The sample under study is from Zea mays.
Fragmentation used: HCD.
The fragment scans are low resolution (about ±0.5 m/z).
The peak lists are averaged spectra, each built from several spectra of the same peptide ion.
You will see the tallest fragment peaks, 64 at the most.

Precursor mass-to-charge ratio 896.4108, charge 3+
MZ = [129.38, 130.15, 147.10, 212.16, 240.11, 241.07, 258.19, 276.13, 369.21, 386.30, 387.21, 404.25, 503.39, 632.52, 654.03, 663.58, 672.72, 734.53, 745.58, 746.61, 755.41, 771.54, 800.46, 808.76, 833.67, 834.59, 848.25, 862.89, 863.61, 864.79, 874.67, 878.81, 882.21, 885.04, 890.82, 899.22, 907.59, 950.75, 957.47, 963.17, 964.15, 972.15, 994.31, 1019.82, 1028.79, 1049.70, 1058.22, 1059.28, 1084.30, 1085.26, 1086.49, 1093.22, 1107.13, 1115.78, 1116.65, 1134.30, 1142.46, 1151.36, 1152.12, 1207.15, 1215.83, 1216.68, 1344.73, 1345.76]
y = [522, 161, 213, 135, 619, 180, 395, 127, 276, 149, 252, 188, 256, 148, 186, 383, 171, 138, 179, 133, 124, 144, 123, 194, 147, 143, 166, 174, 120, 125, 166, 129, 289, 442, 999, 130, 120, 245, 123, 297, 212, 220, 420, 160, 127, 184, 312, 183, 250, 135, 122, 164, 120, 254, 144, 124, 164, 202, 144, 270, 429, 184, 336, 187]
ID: EQEADQSHFRDPSTNAELEVQEK, firm
Elemental formula: C111H171N33O45 | Monoisotopic mass: 2686.2107 Da | Residues whose order the peaks leave open: E1-Q2, R10-D11, P12-A16
Explained peaks: 147.10 (y1); 240.11 (b2-H2O); 258.19 (b2); 276.13 (y2); 369.21 (b3-H2O); 386.30 (y3-H2O); 387.21 (b3); 404.25 (y3); 503.39 (y4); 632.52 (y5); 672.72 (b11 2+ or y12 2+); 745.58 (y6); 755.41 (b13-H2O 2+); 808.76 (y14 2+); 862.89 (b15-H2O 2+); 882.21 (y15 2+); 890.82 (prec-H2O 3+); 907.59 (b16 2+); 950.75 (y16 2+); 963.17 (b17-H2O 2+); 972.15 (b17 2+); 994.31 (y17 2+); 1028.79 (b18 2+); 1058.22 (y18 2+); 1093.22 (b19 2+); 1115.78 (y19 2+); 1151.36 (y20 2+); 1215.83 (y21 2+); 1344.73 (y12); 1345.76 (y12 iso1)